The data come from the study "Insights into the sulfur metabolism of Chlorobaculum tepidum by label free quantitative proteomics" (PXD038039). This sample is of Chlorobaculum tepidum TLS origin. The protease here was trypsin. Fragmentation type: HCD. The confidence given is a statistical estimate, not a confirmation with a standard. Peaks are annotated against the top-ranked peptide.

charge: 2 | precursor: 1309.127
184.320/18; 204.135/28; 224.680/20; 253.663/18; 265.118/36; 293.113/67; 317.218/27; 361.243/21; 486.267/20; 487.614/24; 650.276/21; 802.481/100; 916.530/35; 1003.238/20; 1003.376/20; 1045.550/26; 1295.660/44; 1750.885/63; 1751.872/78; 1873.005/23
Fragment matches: 204.135 y2+, 265.118 a2+, 293.113 b2+, 317.218 y3+, 486.267 int PAGFL, 802.481 y8+, 916.530 y9+, 1295.660 y12+, 1750.885 y16+
Putative peptide: YELDSTSAPTWASYENPAGFLLGK (probable)
PTMs: none
Chemical formula: C120H173N27O39
Theoretical neutral mass: 2616.2384 Da
Backbone bonds with an ion: 7 of 23
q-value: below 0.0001
From protein: TonB-dependent receptor-related protein (CT0935, Q8KDV9)
Protein positions: 364-387
Organism: Chlorobaculum tepidum
Measured neutral mass: 2616.239 Da
Stretches of unproven order: Y1-E2, L3-A8, P9-A12, S13-E15, P17-L21, G23-K24